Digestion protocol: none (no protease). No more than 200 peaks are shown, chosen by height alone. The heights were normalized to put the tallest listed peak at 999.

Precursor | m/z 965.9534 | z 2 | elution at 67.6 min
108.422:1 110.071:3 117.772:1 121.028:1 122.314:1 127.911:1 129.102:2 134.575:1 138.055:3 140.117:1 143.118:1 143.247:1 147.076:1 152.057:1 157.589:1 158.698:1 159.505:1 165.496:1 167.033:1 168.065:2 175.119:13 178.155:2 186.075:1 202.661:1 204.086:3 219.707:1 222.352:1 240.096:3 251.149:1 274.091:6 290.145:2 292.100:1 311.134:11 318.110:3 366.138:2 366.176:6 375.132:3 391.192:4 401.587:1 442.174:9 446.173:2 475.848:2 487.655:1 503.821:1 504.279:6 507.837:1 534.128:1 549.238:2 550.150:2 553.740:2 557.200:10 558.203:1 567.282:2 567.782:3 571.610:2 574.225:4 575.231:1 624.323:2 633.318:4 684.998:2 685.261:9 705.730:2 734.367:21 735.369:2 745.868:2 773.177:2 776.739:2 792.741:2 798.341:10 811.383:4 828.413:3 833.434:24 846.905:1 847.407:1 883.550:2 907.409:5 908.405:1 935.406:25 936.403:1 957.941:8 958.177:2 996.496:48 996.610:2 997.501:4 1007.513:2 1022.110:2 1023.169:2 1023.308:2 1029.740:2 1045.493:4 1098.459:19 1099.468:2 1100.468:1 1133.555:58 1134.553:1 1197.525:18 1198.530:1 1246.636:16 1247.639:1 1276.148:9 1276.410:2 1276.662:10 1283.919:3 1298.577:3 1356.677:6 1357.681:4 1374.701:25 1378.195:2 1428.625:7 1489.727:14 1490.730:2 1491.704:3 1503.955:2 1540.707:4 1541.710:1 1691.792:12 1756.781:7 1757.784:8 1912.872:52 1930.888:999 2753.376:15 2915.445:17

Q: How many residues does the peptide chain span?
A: A total of 16 residues.

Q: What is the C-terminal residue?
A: Arginine [R].

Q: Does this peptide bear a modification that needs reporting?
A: Yes, the following: cyclisation to pyroglutamate on the N-terminus.

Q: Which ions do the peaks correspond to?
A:
y1: 175.12
y2: 290.15
y3: 391.19
y4: 504.28
y5: 633.32
y6: 734.37
y7: 833.43
y8: 996.50
y9: 1133.56
y9 2+: 567.28
y10: 1246.64
y11: 1374.70
y12: 1489.73
y14: 1691.79
b2: 240.10
b3: 311.13
b4: 442.17
b5: 557.20
b6: 685.26
b7: 798.34
b8: 935.41
b9: 1098.46
b10: 1197.53
b11: 1298.58
b13: 1540.71
b15: 1756.78
y11-H2O: 1356.68
a8: 907.41
p: 1930.89
AMD internal: 318.11
MDQ internal: 375.13
H immonium: 110.07
b5 13C: 558.20
y6 13C: 735.37
a8 13C: 908.41
b8 13C: 936.40
y8 13C: 997.50
b9 13C: 1099.47
b9 13C2: 1100.47
y9 13C: 1134.55
b10 13C: 1198.53
y10 13C: 1247.64
y11-H2O 13C: 1357.68
y12 13C: 1490.73
b13 13C: 1541.71
b15 13C: 1757.78

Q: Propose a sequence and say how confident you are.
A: [Gln->pyro-Glu]-QQAMDQLHYVTELTDR
Probability: 99%

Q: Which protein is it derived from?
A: Kynurenine aminotransferase 3 (A0AAF6YGX9), residues 136 to 151 (shared; other genes: 2).

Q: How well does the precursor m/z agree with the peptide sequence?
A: Referenced to the computed m/z of 965.9518, the error is +1.6 ppm.